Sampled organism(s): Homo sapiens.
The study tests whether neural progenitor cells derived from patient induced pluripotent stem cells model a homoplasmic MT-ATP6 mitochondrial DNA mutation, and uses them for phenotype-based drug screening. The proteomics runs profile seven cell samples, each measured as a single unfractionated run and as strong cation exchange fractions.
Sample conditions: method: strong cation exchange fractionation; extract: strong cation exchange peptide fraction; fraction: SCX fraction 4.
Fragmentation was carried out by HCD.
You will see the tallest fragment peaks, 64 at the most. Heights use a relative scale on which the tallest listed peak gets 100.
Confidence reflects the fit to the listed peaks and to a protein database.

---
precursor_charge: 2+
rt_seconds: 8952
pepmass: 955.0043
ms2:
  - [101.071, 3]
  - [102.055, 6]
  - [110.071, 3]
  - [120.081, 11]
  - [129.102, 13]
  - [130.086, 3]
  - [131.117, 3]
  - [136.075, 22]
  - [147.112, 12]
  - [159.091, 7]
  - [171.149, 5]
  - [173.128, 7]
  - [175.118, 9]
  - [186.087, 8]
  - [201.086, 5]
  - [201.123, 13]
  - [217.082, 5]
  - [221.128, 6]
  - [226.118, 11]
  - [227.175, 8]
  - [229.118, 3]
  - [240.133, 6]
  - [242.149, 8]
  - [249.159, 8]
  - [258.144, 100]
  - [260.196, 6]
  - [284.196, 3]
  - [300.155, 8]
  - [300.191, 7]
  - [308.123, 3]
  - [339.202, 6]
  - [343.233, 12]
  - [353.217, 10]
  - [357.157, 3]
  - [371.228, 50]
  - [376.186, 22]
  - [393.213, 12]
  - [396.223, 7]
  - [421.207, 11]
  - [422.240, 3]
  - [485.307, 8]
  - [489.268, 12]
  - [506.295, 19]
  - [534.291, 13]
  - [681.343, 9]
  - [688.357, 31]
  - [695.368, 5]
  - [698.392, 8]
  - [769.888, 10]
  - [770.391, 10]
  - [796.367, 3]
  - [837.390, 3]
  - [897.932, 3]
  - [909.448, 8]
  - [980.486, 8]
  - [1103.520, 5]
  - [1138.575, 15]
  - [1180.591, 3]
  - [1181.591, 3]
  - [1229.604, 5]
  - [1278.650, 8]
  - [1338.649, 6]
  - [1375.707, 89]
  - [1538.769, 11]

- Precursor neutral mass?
  Mass (neutral) 1907.994 Da, computed as (m/z − 1.00728) × 2.

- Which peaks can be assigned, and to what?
  - y1 +K, 147.112
- y2 +L, 260.196
- y5 +EEY, 681.343
- y6 +D, 796.367
- y7 +L, 909.448
- y8 +A, 980.486
- y11 +GLQ, 1278.650
- y12 +P, 1375.707
- y13 +Y, 1538.769
- y13++, 769.888
- b3 +SGL, 258.144
- b4 +L, 371.228
- b5 +Y, 534.291
- b7 +PG, 688.357
- y1-H2O, 129.102
- y1-NH3, 130.086
- b3-H2O, 240.133
- b4-H2O, 353.217
- a4, 343.233
- a5, 506.295
- LD-CO internal, 201.123
- LL internal, 227.175
- LD internal, 229.118
- LQ internal, 242.149
- GLL internal, 284.196
- ALD internal, 300.155
- PGLQ internal, 396.223
- imm. Q, 101.071
- imm. E, 102.055
- imm. Y, 136.075
- y13++ isotope, 770.391

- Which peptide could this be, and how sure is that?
  SGLLYPGLQALDEEYLK 99%

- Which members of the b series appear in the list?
  b3, b4, b5 and b7.